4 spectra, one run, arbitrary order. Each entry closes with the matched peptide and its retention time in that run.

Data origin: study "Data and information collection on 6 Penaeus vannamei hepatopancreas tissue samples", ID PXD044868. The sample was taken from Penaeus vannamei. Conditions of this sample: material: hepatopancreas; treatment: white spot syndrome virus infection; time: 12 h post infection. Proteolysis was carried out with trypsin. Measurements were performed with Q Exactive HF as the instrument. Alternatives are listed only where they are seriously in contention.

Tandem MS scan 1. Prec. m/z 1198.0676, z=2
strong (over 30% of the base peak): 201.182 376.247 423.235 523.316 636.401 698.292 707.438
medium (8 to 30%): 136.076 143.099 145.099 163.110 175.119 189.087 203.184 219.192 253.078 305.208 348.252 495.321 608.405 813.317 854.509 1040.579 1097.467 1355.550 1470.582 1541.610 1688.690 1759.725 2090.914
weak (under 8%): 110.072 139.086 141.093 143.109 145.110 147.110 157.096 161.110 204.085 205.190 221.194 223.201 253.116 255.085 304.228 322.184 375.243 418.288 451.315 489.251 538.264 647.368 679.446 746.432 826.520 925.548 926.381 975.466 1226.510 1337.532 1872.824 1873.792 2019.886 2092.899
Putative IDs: {"[iTRAQ8plex]-AFLAFADEEGNIDC[Carbamidomethyl]DTFR": "99%"}
Annotation: {"y1": 175.119, "y2": 322.184, "a1": 348.252, "b1": 376.247, "y3": 423.235, "a2": 495.321, "b2": 523.316, "y4": 538.264, "a3": 608.405, "b3": 636.401, "a4": 679.446, "y5": 698.292, "b4": 707.438, "y6": 813.317, "b5": 854.509, "b6": 925.548, "b7": 1040.579, "y9": 1097.467, "y10": 1226.510, "y11-H2O": 1337.532, "y11": 1355.550, "y12": 1470.582, "y13": 1541.610, "y14": 1688.690, "y15": 1759.725, "y16": 1872.824, "y17": 2019.886}
RT (min): 54.2

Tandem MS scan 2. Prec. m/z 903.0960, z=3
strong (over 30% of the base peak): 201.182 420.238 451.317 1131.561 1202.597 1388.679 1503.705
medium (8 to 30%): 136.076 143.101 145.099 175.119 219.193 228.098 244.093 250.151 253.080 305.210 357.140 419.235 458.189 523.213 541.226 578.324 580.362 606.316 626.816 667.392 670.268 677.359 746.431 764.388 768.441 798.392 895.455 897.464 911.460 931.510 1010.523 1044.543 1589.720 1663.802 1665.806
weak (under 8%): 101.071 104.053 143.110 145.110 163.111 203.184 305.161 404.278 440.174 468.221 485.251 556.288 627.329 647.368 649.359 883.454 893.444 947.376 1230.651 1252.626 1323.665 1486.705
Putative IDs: {"[Acetyl]-ANETTEQMAQMSLGELYTSEK[iTRAQ8plex]": "99%"}
Annotation: {"imm Q": 101.071, "imm M": 104.053, "imm Y": 136.076, "b2": 228.098, "b3": 357.140, "b4-H2O": 440.174, "y1": 451.317, "b4": 458.189, "b5-H2O": 541.226, "y2": 580.362, "y3": 667.392, "b6-H2O": 670.268, "y4": 768.441, "y5": 931.510, "b8": 947.376, "y8": 1230.651}
RT (min): 53.9

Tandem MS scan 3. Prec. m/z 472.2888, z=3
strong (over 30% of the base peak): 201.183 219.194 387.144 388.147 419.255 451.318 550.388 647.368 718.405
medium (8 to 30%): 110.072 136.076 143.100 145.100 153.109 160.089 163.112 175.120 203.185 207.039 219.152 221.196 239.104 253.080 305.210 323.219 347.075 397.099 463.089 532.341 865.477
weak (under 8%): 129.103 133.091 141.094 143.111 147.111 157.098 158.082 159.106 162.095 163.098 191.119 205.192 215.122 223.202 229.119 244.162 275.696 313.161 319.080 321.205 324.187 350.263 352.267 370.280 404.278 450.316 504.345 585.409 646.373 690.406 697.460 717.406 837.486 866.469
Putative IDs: {"[iTRAQ8plex]-NIDAFVK[iTRAQ8plex]": "99%"}
Annotation: {"y2++": 275.696, "whole tag": 305.210, "b1": 419.255, "y1": 451.318, "a2": 504.345, "b2": 532.341, "y2": 550.388, "b3": 647.368, "a4": 690.406, "y3": 697.460, "b4": 718.405, "b5": 865.477}
RT (min): 37.6

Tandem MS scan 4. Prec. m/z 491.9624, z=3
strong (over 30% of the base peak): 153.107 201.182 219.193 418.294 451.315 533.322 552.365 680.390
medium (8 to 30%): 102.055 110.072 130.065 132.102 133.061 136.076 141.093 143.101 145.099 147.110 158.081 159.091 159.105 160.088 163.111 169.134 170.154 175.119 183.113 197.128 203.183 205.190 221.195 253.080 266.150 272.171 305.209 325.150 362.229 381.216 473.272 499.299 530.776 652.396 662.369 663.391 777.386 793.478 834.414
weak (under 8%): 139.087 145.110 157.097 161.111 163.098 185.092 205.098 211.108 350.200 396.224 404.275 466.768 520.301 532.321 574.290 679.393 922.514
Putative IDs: {"[iTRAQ8plex]-LDFIETK[iTRAQ8plex]": "98%"}
Annotation: {"imm E": 102.055, "b1": 418.294, "y1": 451.315, "b2": 533.322, "y2": 552.365, "a3": 652.396, "y3-H2O": 663.391, "b3": 680.390, "b4": 793.478, "b5": 922.514}
RT (min): 44.8